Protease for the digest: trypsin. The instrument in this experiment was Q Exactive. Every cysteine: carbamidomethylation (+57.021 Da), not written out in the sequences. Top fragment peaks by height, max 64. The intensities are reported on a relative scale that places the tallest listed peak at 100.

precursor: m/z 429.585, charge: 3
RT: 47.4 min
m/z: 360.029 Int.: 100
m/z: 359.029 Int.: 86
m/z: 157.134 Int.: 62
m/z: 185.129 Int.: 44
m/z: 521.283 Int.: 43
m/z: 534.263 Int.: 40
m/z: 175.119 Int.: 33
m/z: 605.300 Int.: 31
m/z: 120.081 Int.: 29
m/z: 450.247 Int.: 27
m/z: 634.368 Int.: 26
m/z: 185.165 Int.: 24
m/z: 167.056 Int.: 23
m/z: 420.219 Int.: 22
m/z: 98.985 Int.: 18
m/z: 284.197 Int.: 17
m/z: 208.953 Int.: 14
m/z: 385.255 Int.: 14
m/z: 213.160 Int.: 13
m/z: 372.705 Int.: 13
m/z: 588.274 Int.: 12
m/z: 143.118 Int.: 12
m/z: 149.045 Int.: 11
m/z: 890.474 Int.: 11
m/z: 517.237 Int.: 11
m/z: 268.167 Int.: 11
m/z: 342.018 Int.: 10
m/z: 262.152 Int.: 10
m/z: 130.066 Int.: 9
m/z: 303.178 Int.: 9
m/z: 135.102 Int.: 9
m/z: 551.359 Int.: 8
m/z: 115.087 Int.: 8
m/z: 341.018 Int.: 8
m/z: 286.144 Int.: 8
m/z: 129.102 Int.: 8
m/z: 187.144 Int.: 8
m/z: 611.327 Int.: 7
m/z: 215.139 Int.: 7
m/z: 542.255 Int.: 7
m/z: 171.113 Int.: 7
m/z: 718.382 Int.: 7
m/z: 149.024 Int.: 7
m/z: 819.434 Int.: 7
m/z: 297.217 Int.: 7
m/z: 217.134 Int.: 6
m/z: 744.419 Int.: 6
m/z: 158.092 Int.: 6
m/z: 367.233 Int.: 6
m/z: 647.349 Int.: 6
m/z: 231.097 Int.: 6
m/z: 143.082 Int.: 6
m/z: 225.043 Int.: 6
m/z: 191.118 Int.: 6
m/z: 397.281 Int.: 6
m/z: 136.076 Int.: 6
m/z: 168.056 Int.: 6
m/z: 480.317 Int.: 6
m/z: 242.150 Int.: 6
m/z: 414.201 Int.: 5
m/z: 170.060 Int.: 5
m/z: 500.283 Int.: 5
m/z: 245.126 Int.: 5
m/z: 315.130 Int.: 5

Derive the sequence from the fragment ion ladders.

Precursor m/z 429.585 at 3+ works out to 1285.733 Da neutral mass.

In the y series, reading runs from the C-terminus and begins at water plus a proton (19.018):
y1 175.119: +156.101 = R
y2 262.152: +87.033 = S
y4 420.219: +158.067 = a gap that fits A + S, or G + T (order open)
y5 534.263: +114.044 = N
y6 605.300: +71.037 = A
y7 718.382: +113.082 = L/I
y8 819.434: +101.052 = T
y9 890.474: +71.040 = A
Difference between MH+ and the last y ion: 396.27 = an unread stretch

b series, N-terminal end first, starting from the mass of a proton (1.007):
b2 185.129: +184.122 = a gap that fits A + L/I (order open)
b3 284.197: +99.068 = V
b4 397.281: +113.084 = L/I

Sequence with mass gaps: {184.122}VLATLAN{158.067}SR. Leu and Ile weigh the same, so both are written L.

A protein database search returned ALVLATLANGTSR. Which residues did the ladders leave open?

184.122 = AL (calculated 184.121)
158.067 = GT (calculated 158.069)
Its calculated mass is 1285.735 Da, and the precursor gives 1285.733.

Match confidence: secure, 99%
Fragment ions:
| m/z | ion |
|---|---|
| 175.12 | y1 |
| 262.15 | y2 |
| 420.22 | y4 |
| 534.26 | y5 |
| 605.30 | y6 |
| 718.38 | y7 |
| 819.43 | y8 |
| 890.47 | y9 |
| 185.13 | b2 |
| 284.20 | b3 |
| 397.28 | b4 |
| 158.09 | y1-NH3 |
| 245.13 | y2-NH3 |
| 517.24 | y5-NH3 |
| 588.27 | y6-NH3 |
| 551.36 | b6-H2O |
| 157.13 | a2 |